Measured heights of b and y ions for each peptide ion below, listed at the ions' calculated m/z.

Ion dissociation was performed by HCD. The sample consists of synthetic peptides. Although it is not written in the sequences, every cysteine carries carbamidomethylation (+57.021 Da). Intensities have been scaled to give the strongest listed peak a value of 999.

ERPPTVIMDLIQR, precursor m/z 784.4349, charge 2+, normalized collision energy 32
1393.7509;211 "b12"
1282.7188;913 "y11"
1265.6923;205 "b11"
1185.6660;171 "y10"
1152.6082;271 "b10"
1039.5240;751 "b9"
888.4971;224 "y7"
719.9136;513 "y12^2"
641.8630;586 "y11^2"
529.3456;959 "y4"
520.2657;136 "b9^2"
303.1775;96 "y2"
286.1510;996 "b2"
175.1190;999 "y1"

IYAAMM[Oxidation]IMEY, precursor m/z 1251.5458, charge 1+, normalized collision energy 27
1070.4719;144 "b9"
941.4293;178 "b8"
904.3613;24 "y7"
833.3242;34 "y6"
810.3889;635 "b7"
702.2837;73 "y5"
697.3048;999 "b6"
555.2483;28 "y4"
550.2694;163 "b5"
442.1642;63 "y3"
419.2289;135 "b4"
348.1918;116 "b3"
311.1237;19 "y2"
277.1547;27 "b2"

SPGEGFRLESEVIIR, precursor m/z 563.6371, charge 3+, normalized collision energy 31
1189.5483;3 "b11"
958.5568;13 "y8"
845.4727;13 "y7"
801.4359;91 "y14^2"
757.8961;8 "b14^2"
752.9095;999 "y13^2"
724.3988;183 "y12^2"
716.4301;47 "y6"
659.8775;328 "y11^2"
644.8120;5 "b12^2"
631.3668;30 "y10^2"
629.3981;30 "y5"
557.8326;14 "y9^2"
500.3555;36 "y4"
487.2405;26 "b9^2"
401.2871;25 "y3"
371.1561;21 "b4"
366.1772;4 "b7^2"
288.2030;29 "y2"
242.1135;32 "b3"
185.0921;71 "b2"
175.1190;55 "y1"

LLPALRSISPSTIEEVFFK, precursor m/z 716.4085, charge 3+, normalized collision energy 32
1099.5670;109 "y9"
1012.5350;171 "y8"
961.0251;999 "y17^2"
912.4987;150 "y16^2"
911.4873;188 "y7"
876.9802;61 "y15^2"
798.4033;371 "y6"
669.3607;163 "y5"
598.8135;144 "y10^2"
540.3181;84 "y4"
441.2496;181 "y3"
294.1812;204 "y2"
227.1754;279 "b2"
147.1128;123 "y1"

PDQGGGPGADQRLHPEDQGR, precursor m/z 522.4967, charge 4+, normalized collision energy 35
873.9169;401 "y17^2"
852.3483;130 "b10"
845.4062;104 "y16^2"
816.8955;98 "y15^2"
788.3848;219 "y14^2"
739.8584;274 "y13^2"
701.3213;394 "y6"
693.8291;312 "b14^2"
675.8291;158 "y11^2"
663.9756;215 "y19^3"
625.2996;178 "b13^2"
618.3156;290 "y10^2"
604.2686;346 "y5"
582.9471;431 "y17^3"
568.7576;108 "b12^2"
563.9399;105 "y16^3"
544.9327;164 "y15^3"
525.9256;229 "y14^3"
512.2100;91 "b6"
495.2394;101 "b15^3"
493.5747;79 "y13^3"
475.2259;307 "y4"
462.8885;82 "b14^3"
455.1885;86 "b5"
412.5462;540 "y10^3"
360.1990;297 "y3"
351.1643;999 "y6^2"
341.1456;229 "b3"
213.0870;316 "b2"
175.1190;272 "y1"

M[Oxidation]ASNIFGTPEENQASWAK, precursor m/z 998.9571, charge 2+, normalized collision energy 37
1577.7594;35 "y14"
1464.6754;149 "y13"
1317.6069;199 "y12"
1260.5854;80 "y11"
1159.5378;590 "y10"
1062.4851;48 "y9"
933.4424;124 "y8"
804.3999;173 "y7"
690.3569;98 "y6"
562.2984;270 "y5"
533.2388;286 "b5"
491.2613;298 "y4"
420.1548;364 "b4"
404.2292;176 "y3"
306.1118;214 "b3"
219.0798;999 "b2"
218.1499;183 "y2"
147.1128;112 "y1"

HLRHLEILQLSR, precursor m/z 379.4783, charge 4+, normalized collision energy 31
1012.6050;6 "b8"
899.5210;27 "b7"
786.4370;128 "b6"
729.4617;1 "y6"
657.3943;20 "b5"
616.3777;4 "y5"
570.8354;8 "b9^2"
544.3103;57 "b4"
506.8062;62 "b8^2"
503.2936;115 "y4"
450.2641;390 "b7^2"
429.7558;1 "y7^2"
407.2514;23 "b3"
393.7221;999 "b6^2"
375.2350;315 "y3"
370.2206;1 "y9^3"
365.2345;3 "y6^2"
338.2065;4 "b8^3"
329.2008;120 "b5^2"
272.6588;36 "b4^2"
262.8172;12 "b6^3"
262.1510;217 "y2"
252.1505;6 "y4^2"
251.1503;39 "b2"
219.8030;1 "b5^3"
188.1212;7 "y3^2"
182.1083;1 "b4^3"
175.1190;122 "y1"
131.5791;1 "y2^2"

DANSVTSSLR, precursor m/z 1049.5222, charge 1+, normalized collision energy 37
934.4952;999 "y9"
388.1463;574 "b4"
375.2350;242 "y3"
301.1143;488 "b3"
187.0713;206 "b2"
175.1190;908 "y1"